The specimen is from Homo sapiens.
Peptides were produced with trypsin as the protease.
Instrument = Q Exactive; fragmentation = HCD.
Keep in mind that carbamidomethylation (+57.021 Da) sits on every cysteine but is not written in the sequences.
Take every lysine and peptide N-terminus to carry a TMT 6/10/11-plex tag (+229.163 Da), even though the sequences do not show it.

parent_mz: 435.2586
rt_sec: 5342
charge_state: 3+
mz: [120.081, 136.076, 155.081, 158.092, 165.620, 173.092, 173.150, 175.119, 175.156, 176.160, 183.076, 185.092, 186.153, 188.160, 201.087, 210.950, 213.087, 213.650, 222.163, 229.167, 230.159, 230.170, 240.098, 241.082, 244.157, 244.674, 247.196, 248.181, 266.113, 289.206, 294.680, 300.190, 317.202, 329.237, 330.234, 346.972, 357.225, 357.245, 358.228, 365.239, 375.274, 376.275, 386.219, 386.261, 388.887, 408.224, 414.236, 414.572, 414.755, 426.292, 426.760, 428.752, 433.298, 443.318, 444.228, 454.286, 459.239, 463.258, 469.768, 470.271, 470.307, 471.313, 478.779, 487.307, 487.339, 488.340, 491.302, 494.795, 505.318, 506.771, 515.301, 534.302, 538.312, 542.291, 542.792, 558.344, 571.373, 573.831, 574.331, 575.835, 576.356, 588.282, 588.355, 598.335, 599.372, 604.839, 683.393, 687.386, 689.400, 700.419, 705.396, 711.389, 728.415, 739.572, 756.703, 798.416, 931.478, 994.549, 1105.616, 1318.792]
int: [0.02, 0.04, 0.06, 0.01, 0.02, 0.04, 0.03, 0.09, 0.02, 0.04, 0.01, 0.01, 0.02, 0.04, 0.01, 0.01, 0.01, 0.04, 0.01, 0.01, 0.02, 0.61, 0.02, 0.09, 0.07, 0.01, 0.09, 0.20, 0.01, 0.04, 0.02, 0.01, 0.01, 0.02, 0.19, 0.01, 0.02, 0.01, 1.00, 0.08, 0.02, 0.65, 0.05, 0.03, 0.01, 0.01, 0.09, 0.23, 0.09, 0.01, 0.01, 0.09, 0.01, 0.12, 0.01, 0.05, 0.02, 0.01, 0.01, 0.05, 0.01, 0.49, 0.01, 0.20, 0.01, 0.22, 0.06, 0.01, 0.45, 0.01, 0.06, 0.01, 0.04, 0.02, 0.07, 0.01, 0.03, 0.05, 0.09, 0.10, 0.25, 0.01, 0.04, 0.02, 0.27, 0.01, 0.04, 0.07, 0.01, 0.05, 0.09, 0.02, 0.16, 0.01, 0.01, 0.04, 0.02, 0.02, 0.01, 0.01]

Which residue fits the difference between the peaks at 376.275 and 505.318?
Taking the difference yields 129.043, in agreement with glutamate (E), residue mass 129.043.

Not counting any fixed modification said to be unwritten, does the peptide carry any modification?
No, there is none to report.

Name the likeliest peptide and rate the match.
QLQEAEK
Chance of being right: 0.99
Lower-ranked matches: none

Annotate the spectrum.
173.092 -> int(EA-CO), 183.076 -> int(EA-H2O), 201.087 -> int(EA), 230.170 -> cleaved tag, 244.157 -> y2-H2O²⁺, 330.234 -> a1, 358.228 -> b1, 376.275 -> y1, 408.224 -> y5-H2O²⁺, 443.318 -> a2, 454.286 -> b2-NH3, 471.313 -> b2, 487.307 -> y2-H2O, 505.318 -> y2, 558.344 -> y3-H2O, 571.373 -> a3, 576.356 -> y3, 599.372 -> b3, 687.386 -> y4-H2O, 700.419 -> a4, 705.396 -> y4, 711.389 -> b4-NH3, 728.415 -> b4

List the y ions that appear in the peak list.
y1, y2, y3 and y4.

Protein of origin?
Laminin subunit gamma-1 (LAMC1, P11047), residues 1467 to 1473.

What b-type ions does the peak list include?
b1, b2, b3 and b4.